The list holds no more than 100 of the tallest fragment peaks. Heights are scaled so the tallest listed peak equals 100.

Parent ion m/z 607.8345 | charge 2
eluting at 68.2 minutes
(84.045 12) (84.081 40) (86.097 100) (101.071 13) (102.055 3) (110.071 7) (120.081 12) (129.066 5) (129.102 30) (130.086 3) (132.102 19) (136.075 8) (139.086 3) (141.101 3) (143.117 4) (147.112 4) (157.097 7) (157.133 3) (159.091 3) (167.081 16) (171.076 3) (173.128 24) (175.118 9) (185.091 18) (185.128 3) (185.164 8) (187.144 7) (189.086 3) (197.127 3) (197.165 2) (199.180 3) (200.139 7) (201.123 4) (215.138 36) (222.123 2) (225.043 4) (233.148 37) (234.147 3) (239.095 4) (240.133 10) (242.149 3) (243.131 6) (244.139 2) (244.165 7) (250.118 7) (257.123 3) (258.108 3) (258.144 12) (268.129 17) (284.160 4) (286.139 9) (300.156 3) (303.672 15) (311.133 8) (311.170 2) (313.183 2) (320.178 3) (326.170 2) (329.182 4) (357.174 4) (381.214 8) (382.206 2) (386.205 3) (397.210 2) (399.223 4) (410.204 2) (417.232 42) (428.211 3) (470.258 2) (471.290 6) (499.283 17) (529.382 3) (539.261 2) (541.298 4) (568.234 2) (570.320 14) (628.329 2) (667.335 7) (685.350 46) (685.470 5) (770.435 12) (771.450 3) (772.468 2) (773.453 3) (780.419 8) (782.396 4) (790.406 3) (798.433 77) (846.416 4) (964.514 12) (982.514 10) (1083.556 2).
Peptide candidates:
  KEAGIADLPSTL (confidence 99%)
Mods: none
Molecular formula: C53H91N13O19
Theoretical neutral mass: 1213.6554 Da
Precursor mass error: -0.8 ppm
Explained intensity: 71%
Bonds covered: 10 of 11
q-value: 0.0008
Species: Streptococcus mutans
Peptide ends: one end was not made by the enzyme
Fragment matches: [(86.097, "L/I immonium"), (798.433, "b8"), (685.350, "b7"), (417.232, "y4"), (84.081, "K-NH3 immonium"), (233.148, "y2"), (215.138, "y2-H2O"), (132.102, "y1"), (185.091, "int(PS)"), (268.129, "int(PST-H2O)"), (499.283, "b5"), (167.081, "int(PS-H2O)"), (570.320, "b6"), (101.071, "int(AG-CO)"), (770.435, "a8"), (964.514, "b10-H2O"), (84.045, "E-H2O immonium"), (258.144, "b2"), (240.133, "b2-H2O"), (982.514, "b10"), (286.139, "int(PST)"), (780.419, "b8-H2O"), (667.335, "b7-H2O"), (157.097, "int(PS-CO)"), (471.290, "a5"), (129.066, "int(AG)"), (329.182, "b3"), (399.223, "y4-H2O"), (357.174, "int(GIAD)"), (189.086, "int(ST)"), (102.055, "E immonium"), (300.156, "int(IAD)"), (157.133, "int(IA-CO)"), (386.205, "b4"), (320.178, "y3"), (258.108, "int(EAG)"), (242.149, "int(AGI)"), (171.076, "int(ST-H2O)"), (185.128, "int(IA)"), (1083.556, "b11"), (313.183, "int(AGIA)"), (311.170, "b3-H2O"), (326.170, "int(DLP)")]

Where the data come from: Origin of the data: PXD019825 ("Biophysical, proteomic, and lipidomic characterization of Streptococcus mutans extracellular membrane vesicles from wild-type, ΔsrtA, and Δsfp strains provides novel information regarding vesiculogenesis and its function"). The sample was taken from Streptococcus mutans serotype C. Experimental condition: material: cytoplasmic membrane; medium: Terleckyj defined medium; genotype: wild type. Digestion: trypsin. Which instrument? Q Exactive HF.